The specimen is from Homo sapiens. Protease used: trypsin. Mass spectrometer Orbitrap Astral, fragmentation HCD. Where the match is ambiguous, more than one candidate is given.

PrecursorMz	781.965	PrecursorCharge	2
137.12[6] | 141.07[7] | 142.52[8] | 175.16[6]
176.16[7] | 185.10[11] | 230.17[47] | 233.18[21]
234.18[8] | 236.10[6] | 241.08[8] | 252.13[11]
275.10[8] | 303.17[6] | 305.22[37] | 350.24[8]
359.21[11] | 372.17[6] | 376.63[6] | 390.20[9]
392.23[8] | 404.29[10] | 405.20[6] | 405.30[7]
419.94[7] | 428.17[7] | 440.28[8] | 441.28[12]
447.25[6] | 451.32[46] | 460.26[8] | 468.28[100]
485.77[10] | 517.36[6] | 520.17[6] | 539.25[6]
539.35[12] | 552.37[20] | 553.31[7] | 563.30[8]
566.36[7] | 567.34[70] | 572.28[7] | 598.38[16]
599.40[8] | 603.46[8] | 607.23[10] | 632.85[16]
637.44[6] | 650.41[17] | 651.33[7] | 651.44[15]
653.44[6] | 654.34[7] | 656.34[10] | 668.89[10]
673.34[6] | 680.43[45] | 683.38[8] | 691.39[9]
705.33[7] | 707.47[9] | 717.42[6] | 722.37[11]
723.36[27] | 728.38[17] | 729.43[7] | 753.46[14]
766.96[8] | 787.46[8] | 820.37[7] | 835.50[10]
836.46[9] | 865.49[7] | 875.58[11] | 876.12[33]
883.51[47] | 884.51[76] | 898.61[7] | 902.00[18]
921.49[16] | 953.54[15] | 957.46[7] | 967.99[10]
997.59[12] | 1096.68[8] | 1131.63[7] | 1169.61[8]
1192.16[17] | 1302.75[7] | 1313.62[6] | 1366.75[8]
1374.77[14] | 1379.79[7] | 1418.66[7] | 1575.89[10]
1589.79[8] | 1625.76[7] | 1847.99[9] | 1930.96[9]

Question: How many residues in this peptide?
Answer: It has 8 residues.

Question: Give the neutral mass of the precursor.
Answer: That works out to 1561.915 Da: (m/z − 1.00728) × 2.

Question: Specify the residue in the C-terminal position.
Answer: Lysine (K).

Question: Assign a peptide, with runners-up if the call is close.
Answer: [+304.2071]-YVIPGMFK[+304.2071]
Match probability: 99%

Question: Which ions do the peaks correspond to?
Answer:
  440.28 a1
  451.32 y1
  468.28 b1
  539.35 a2
  567.34 b2
  598.38 y2
  680.43 b3
  883.51 y5

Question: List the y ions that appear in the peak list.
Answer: y1, y2 and y5.